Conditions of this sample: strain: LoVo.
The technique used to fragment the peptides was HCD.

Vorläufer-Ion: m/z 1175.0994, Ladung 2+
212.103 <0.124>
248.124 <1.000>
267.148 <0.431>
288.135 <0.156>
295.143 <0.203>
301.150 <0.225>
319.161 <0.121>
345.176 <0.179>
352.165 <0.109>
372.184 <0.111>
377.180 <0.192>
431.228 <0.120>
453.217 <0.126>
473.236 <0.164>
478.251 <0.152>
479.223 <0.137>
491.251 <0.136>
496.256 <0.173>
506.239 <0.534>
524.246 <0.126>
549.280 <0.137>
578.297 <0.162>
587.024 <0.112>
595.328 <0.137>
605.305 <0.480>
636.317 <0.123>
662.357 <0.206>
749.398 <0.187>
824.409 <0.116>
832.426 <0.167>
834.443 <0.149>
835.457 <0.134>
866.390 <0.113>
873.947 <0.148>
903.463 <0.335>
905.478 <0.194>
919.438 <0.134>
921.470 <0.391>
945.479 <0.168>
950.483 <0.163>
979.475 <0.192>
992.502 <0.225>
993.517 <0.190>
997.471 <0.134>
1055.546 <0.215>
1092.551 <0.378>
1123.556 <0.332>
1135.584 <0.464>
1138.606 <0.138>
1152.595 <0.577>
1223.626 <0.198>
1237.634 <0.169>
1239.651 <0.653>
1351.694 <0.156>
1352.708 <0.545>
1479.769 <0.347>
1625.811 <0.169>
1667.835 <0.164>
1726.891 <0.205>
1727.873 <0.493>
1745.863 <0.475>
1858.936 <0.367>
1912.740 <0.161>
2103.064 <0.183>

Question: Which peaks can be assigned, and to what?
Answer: 248.124 (y2 +TQ) | 319.161 (y3 +A) | 491.251 (y5 +TA) | 1055.546 (y10) | 1152.595 (y11 +P) | 1239.651 (y12 +S) | 1352.708 (y13 +L) | 1625.811 (y15 +C[+57.0215]L) | 1726.891 (y16 +T) | 295.143 (b2 +FF) | 352.165 (b3 +G) | 453.217 (b4 +T) | 524.246 (b5 +A) | 997.471 (b9) | 1745.863 (b16) | 1858.936 (b17 +L) | 301.150 (y3-H2O) | 372.184 (y4-H2O) | 473.236 (y5-H2O) | 1135.584 (y11-NH3) | 506.239 (b5-H2O) | 605.305 (b6-H2O) | 866.390 (b8-H2O) | 979.475 (b9-H2O) | 1092.551 (b10-H2O) | 1727.873 (b16-H2O) | 921.470 (b17-NH3^2+) | 267.148 (a2) | 496.256 (a5) | 345.176 (internal TAAT) | 377.180 (internal FGTA) | 549.280 (internal PHSQV) | 662.357 (internal PHSQVL)

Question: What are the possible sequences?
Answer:
1) FFGTAVTC[+57.0215]LLSPHSQVLTAATQ [very high, 99%]

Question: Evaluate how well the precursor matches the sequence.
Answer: Against the calculated m/z of 1175.0990, the error is +0.3 ppm.